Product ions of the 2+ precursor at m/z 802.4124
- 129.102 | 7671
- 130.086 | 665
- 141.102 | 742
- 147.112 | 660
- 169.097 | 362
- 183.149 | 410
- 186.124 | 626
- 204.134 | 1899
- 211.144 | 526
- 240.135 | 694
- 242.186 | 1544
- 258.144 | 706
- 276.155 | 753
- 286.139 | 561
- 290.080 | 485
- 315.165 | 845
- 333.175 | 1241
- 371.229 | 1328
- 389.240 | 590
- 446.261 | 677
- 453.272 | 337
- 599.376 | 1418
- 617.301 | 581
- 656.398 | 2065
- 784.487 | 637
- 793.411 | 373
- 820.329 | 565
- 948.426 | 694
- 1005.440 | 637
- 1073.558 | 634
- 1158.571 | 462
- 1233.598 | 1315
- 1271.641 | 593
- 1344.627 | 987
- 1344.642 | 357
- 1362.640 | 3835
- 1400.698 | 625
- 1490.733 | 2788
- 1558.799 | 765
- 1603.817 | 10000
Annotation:
y1-H2O	129.102
y1-NH3	130.086
y1	147.112
internal PL-CO	183.149
internal PL	211.144
internal KE-H2O	240.135
b2	242.186
internal KE	258.144
internal EC[Carbamidomethyl]	290.080
y2-H2O	315.165
y2	333.175
b3	371.229
y3	446.261
y9²⁺	617.301
y5	656.398
y6	784.487
precursor-H2O²⁺	793.411
b6	820.329
b7	948.426
y8	1073.558
b9	1158.571
y9	1233.598
b10	1271.641
y10-H2O	1344.627
y10	1362.640
y11	1490.733
precursor	1603.817
Interpretation: LKEC[Carbamidomethyl]C[Carbamidomethyl]EKPLLE[Carbamidomethyl]K - 0.65 / LKEC[Carbamidomethyl]C[Carbamidomethyl]EKPLLEK[Carbamidomethyl] - 0.05 / other - 0.30
Localization is not certain.

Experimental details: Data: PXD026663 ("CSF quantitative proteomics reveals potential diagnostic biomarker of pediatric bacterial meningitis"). The sample was sourced from Homo sapiens. Recorded for this sample: material: cerebrospinal fluid. Proteolysis was carried out with trypsin. Spectra were acquired on Q Exactive. These are deconvoluted peaks, so an ion of higher charge, the precursor included, can appear at its 1+ m/z.